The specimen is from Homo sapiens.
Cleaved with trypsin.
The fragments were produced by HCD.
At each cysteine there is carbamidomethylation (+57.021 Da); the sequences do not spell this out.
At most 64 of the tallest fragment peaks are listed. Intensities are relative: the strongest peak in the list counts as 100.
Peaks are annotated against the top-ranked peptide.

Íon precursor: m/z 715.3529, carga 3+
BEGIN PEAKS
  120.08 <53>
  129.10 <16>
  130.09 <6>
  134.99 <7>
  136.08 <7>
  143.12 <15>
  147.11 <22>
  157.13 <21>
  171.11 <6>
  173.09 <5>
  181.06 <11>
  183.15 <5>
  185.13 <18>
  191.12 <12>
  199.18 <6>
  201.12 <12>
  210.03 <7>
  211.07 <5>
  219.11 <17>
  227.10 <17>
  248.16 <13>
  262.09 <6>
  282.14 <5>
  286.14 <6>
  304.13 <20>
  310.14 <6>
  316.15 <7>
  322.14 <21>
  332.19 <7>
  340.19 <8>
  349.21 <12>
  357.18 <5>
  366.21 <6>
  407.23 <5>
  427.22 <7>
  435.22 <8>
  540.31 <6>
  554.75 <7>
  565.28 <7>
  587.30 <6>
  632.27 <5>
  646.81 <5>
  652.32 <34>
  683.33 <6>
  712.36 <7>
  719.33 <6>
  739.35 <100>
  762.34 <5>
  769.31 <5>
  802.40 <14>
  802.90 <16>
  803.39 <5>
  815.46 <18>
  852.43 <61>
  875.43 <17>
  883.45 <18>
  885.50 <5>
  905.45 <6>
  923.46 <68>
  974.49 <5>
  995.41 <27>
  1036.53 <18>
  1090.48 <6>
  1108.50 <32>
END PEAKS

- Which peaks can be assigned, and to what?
  147.11 -> y1 +K, 248.16 -> y2 +T, 349.21 -> y3 +T, 565.28 -> y5 +SE, 652.32 -> y6 +S, 739.35 -> y7 +S, 852.43 -> y8 +L, 923.46 -> y9 +A, 1036.53 -> y10 +I, 322.14 -> b3 +SSF, 435.22 -> b4 +L, 769.31 -> b7 +CSS, 995.41 -> b9 +PE, 1108.50 -> b10 +L, 129.10 -> y1-18, 130.09 -> y1-17, 905.45 -> y9-18, 304.13 -> b3-18, 1090.48 -> b10-18, 407.23 -> a4, 157.13 -> int. IA-28, 185.13 -> int. IA, 201.12 -> int. LS, 227.10 -> int. PE, 340.19 -> int. PEL, 427.22 -> int. SPEL, 120.08 -> immonium F

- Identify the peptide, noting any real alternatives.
  1. SSFLCSSPELIALSSSETTK (0.99)

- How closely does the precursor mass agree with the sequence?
  The error is +0.7 ppm relative to the theoretical m/z of 715.3524.

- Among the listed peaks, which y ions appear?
  y1, y2, y3, y5, y6, y7, y8, y9 and y10.